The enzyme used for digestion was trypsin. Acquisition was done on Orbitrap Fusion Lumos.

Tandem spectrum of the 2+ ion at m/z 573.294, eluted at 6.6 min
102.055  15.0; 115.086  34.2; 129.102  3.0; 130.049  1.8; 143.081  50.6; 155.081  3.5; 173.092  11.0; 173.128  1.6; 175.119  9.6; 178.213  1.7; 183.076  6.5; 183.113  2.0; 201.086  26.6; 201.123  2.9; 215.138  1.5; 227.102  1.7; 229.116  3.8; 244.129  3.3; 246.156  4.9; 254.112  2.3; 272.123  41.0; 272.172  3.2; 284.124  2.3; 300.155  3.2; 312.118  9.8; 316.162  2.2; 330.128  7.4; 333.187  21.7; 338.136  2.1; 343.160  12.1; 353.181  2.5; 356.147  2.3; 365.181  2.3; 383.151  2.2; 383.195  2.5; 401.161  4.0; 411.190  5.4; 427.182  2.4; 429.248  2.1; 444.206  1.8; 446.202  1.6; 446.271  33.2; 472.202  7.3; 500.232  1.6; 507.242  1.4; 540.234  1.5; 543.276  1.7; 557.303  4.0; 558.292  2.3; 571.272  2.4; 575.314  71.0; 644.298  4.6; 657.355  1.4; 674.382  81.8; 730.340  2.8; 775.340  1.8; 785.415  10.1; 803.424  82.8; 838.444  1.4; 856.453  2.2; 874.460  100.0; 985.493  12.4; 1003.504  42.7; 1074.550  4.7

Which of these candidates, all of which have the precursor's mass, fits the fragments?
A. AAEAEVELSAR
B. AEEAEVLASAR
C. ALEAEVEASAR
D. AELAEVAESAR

Select A (AAEAEVELSAR). b and y ion matches: 15 for A, 7 for B, 4 for C and 5 for D.

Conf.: 99%
Marked peaks: y8 = 874.460 | y7 = 803.424 | y6 = 674.382 | y5 = 575.314 | b2 = 143.081 | y9 = 1003.504 | b3 = 272.123 | a2 = 115.086 | y4 = 446.271 | int AE = 201.086 | y3 = 333.187 | imm(E) = 102.055 | y9-H2O = 985.493 | b4 = 343.160 | int AE-CO = 173.092 | y7-H2O = 785.415 | int EAE-H2O = 312.118 | y1 = 175.119 | int EAE = 330.128 | b5 = 472.202 | int AE-H2O = 183.076 | y2 = 246.156 | y10 = 1074.550 | y5-H2O = 557.303 | int EV = 229.116 | a3 = 244.129 | int AEV = 300.155 | int LS = 201.123 | b6 = 571.272 | y5-NH3 = 558.292 | b3-H2O = 254.112 | y3-NH3 = 316.162 | y8-H2O = 856.453 | y4-NH3 = 429.248 | int LS-H2O = 183.113 | a5 = 444.206 | a6 = 543.276 | int LS-CO = 173.128 | y6-NH3 = 657.355